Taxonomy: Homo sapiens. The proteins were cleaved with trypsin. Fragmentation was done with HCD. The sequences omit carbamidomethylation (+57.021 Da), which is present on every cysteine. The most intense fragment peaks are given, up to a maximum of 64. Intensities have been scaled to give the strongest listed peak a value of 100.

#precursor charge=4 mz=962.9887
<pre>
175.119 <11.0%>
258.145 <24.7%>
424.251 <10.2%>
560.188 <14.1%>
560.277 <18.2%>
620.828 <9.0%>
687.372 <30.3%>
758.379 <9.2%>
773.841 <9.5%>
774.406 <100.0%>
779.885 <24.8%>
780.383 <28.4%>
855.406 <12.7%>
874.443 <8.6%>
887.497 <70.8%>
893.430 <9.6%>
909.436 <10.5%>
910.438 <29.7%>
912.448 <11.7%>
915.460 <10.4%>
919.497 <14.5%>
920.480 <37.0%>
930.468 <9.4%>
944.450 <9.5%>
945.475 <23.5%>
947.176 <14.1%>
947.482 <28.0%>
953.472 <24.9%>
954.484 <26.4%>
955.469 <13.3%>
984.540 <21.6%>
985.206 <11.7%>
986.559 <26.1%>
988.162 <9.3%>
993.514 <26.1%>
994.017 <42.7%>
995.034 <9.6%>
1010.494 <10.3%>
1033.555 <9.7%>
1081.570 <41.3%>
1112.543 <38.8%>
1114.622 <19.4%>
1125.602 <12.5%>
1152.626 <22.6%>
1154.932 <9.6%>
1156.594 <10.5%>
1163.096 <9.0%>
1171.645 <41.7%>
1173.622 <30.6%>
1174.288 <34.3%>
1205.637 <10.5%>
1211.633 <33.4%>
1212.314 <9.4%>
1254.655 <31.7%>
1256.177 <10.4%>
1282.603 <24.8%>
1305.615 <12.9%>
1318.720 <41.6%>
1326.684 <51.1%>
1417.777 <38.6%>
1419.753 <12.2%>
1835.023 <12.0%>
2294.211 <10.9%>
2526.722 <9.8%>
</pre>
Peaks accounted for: [(175.119, "y1"), (687.372, "y6"), (774.406, "y7"), (887.497, "y8"), (986.559, "y9"), (1114.622, "y10"), (1171.645, "y11"), (1318.720, "y12"), (1417.777, "y13"), (1254.655, "y23(2+)"), (1419.753, "y26(2+)"), (984.540, "y27(3+)"), (1033.555, "y28(3+)"), (1211.633, "y33(3+)"), (893.430, "b24(3+)"), (912.448, "b25(3+)"), (988.162, "b27(3+)"), (258.145, "int(ISG)")]
Sequence: DTN[Deamidated]GSQFFITTKPTPHLDGHHVVFGQVISGQEVVR
Confidence in the match: likely
Next best: DTNGSQ[Deamidated]FFITTKPTPHLDGHHVVFGQVISGQEVVR, long shot
Protein match: Peptidyl-prolyl cis-trans isomerase G (PPIG, Q13427) | Protein positions: 118-152 | Species: Homo sapiens | Neutral mass: 3847.926 Da